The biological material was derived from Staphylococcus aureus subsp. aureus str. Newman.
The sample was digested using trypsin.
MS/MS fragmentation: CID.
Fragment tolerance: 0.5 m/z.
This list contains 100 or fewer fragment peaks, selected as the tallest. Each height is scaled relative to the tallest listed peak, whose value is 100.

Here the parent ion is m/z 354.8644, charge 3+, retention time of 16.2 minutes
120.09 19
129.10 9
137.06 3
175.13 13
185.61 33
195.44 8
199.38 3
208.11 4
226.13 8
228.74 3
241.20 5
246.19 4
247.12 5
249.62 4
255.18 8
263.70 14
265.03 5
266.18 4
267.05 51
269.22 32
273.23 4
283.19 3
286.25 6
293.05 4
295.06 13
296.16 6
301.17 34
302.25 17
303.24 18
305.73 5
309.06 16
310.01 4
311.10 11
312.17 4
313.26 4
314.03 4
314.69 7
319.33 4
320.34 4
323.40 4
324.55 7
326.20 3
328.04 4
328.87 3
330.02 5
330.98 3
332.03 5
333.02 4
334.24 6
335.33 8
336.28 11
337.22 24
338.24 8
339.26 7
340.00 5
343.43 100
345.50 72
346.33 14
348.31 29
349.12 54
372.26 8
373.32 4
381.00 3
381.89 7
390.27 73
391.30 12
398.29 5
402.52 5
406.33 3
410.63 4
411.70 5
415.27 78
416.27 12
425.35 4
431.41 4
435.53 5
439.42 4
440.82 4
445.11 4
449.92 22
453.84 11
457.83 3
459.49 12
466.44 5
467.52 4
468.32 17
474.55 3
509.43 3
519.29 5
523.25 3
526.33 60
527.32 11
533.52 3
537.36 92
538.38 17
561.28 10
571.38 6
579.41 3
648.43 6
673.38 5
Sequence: (cam)-RSPQFSKR [70%] / none of these [30%]
Peak identities:
| m/z | ion |
|---|---|
| 120.09 | imm F |
| 175.13 | y1 |
| 263.70 | b4++ |
| 269.22 | y4++ |
| 273.23 | a2 |
| 301.17 | b2 |
| 303.24 | y2 |
| 337.22 | b5++ |
| 349.12 | p-H2O+++ |
| 390.27 | y3 |
| 391.30 | y3 isotope |
| 398.29 | b3 |
| 526.33 | b4 |
| 527.32 | b4 isotope |
| 537.36 | y4 |
| 538.38 | y4 isotope |
| 673.38 | b5 |